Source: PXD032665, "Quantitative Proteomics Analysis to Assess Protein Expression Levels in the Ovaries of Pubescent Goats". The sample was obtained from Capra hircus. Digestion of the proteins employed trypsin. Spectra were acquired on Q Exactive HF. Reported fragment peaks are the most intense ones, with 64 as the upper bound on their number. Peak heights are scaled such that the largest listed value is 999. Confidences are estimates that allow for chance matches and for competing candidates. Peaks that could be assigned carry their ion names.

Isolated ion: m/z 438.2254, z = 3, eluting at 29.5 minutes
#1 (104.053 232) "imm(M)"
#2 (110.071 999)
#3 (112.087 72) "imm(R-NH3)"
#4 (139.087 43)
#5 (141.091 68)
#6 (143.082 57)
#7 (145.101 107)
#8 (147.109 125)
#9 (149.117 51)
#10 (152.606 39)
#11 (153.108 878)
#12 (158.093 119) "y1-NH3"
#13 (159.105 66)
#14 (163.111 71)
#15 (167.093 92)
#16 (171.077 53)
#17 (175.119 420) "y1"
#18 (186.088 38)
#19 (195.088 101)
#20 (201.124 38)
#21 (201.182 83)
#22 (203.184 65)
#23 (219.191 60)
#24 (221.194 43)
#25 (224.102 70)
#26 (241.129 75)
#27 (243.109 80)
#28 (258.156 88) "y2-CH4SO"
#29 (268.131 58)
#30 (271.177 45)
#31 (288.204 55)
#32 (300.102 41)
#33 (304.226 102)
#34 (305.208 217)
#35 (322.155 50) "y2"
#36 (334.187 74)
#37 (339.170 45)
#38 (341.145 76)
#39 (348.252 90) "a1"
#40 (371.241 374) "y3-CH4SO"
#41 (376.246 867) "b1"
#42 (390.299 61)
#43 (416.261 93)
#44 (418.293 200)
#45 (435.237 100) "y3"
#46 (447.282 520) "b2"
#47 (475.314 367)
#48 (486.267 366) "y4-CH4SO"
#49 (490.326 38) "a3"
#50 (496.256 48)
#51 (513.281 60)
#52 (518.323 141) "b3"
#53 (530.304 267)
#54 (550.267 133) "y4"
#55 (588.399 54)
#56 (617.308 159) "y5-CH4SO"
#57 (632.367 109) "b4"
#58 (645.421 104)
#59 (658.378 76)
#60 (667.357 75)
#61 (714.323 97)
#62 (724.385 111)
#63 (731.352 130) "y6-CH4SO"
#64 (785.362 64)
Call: [+304.2054]-AAANMDLM[+15.9949]R
Match probability: 99%
Mods: an iTRAQ 8-plex tag on the N-terminus and oxidation on M8 | Molecular formula: C46[13C]7H93N16[15N]O17S2 | Calculated mass: 1311.6582 Da | Error: -2.9 ppm | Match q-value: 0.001
Likely co-fragmented peptide: [+304.2054]-LGLGHNQIR (3+, m/z 437.93): 288.204 -> y2; 416.261 -> y3; 475.314 -> b2; 530.304 -> y4; 588.399 -> b3; 645.421 -> b4; 724.385 -> y6